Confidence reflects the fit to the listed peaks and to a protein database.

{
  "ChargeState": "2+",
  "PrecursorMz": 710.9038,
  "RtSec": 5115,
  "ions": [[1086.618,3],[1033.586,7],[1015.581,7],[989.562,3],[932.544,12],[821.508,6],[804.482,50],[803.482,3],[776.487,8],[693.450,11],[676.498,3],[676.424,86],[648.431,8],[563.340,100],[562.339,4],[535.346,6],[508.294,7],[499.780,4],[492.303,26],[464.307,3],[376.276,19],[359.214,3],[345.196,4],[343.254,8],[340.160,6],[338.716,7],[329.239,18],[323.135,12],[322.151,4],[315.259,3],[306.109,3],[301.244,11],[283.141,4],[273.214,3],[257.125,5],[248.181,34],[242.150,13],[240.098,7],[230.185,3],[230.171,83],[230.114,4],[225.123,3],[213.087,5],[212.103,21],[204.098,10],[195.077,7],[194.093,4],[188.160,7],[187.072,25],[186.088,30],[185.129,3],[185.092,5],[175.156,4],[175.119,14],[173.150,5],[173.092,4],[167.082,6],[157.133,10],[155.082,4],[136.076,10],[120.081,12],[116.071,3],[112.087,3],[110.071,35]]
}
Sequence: (tmt)-VYALQQTALQG (very strong, 99%)
Mass error: +0.4 ppm | Share of listed intensity explained: 67% | Bonds covered: 8 of 10 | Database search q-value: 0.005 | From protein: Transmembrane and coiled-coil domain-containing protein 6 (TMCO6, Q96DC7) | Position in protein: 483-493 | Neutral mass: 1419.793 Da | Order not shown by the fragments: A8-L9, Q10-G11
Ions assigned:
204.098	y2
329.239	b1
492.303	b2
563.340	b3
676.424	b4
804.482	b5
932.544	b6
1033.586	b7
186.088	y2-H2O
187.072	y2-NH3
1015.581	b7-H2O
1086.618	b8-H2O
301.244	a1
464.307	a2
535.346	a3
648.431	a4
776.487	a5
155.082	int(TA-H2O)
157.133	int(AL-CO)
173.092	int(TA)
185.129	int(AL)
212.103	int(QT-H2O)
230.114	int(QT)
242.150	int(LQ)
257.125	int(QQ)
136.076	immonium Y
230.171	cleaved tag

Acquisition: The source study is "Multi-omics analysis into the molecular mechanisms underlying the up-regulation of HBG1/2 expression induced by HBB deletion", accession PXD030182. organism=Homo sapiens. Conditions of this sample: strain: HUDEP2; material: cells; mixed conditions: wild type and HBB knockout. Enzymatic digestion was performed using trypsin. Tandem mass spectra were obtained on LTQ Orbitrap by means of HCD fragmentation.